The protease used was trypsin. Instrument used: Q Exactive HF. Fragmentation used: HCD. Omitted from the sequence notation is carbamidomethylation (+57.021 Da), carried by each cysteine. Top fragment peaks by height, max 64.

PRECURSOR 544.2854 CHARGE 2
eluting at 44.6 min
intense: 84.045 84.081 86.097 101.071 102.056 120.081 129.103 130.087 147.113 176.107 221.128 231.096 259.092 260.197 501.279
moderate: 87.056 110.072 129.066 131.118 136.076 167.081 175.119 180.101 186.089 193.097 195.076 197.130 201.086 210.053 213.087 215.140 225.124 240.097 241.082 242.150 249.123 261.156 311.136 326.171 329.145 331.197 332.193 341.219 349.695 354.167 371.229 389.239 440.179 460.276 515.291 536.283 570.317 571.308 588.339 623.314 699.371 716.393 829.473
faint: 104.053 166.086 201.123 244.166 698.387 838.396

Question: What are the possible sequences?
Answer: EELQQAELK 0.99

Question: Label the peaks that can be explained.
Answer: imm(E-H2O) = 84.045 | imm(K-NH3) = 84.081 | imm(L/I) = 86.097 | imm(Q) = 101.071 | a1 = 102.056 | y1-H2O = 129.103 | y1-NH3 = 130.087 | y1 = 147.113 | internal-AE = 201.086 | a2 = 231.096 | b2-H2O = 241.082 | internal-LQ = 242.150 | b2 = 259.092 | y2 = 260.197 | internal-QAE-H2O = 311.136 | internal-QAE = 329.145 | y6-H2O(2+) = 349.695 | b3-H2O = 354.167 | y3-H2O = 371.229 | y3 = 389.239 | y4 = 460.276 | y5-NH3 = 571.308 | y5 = 588.339 | y6-H2O = 698.387 | y6-NH3 = 699.371 | y6 = 716.393 | y7 = 829.473